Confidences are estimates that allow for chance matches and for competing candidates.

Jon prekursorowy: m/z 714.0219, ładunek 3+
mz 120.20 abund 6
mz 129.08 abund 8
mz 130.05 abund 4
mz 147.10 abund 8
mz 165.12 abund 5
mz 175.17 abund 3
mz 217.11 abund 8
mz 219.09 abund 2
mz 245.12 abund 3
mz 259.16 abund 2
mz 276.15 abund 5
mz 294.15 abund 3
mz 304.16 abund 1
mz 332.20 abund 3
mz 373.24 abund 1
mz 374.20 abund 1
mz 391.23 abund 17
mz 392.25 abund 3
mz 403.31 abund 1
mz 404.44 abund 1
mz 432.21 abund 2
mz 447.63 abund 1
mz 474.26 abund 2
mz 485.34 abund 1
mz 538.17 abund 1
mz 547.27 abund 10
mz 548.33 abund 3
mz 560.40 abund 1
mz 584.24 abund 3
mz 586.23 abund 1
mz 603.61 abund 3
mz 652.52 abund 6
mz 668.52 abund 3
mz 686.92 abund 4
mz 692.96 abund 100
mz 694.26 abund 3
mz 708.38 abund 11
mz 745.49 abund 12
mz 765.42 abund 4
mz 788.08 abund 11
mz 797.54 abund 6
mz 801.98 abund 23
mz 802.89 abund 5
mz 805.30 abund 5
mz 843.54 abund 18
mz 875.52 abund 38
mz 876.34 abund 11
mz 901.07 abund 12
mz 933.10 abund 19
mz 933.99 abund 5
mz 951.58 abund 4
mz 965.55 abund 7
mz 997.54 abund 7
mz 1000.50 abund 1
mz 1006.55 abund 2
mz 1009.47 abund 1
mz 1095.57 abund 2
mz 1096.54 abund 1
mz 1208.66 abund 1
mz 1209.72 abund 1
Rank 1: RFQDEEVQRDVSIM[+15.9949]PFK 99%
Mods: oxidation on M14 | Calculated mass: 2139.0419 Da | Share of listed intensity explained: 59% | Observed mass: 2139.044 Da | Stretches of unproven order: R1-D4, V7-D10, V11-S12
Peaks accounted for: 120.20: imm(F); 147.10: y1+; 294.15: y2+; 391.23: y3+; 392.25: y3+ iso1; 547.27: b4+; 548.33: b4+ iso1; 652.52: b10++; 668.52: y11++; 692.96: b11-H2O++; 708.38: prec-H2O+++; 745.49: b12++; 797.54: y13++; 801.98: b13++; 805.30: b6+; 875.52: b14++; 997.54: b16++

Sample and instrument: The peptides come from proteins digested with trypsin. Instrument used: Orbitrap Fusion. Fragmentation used: HCD. Expect fragment mass errors of up to 0.5 m/z.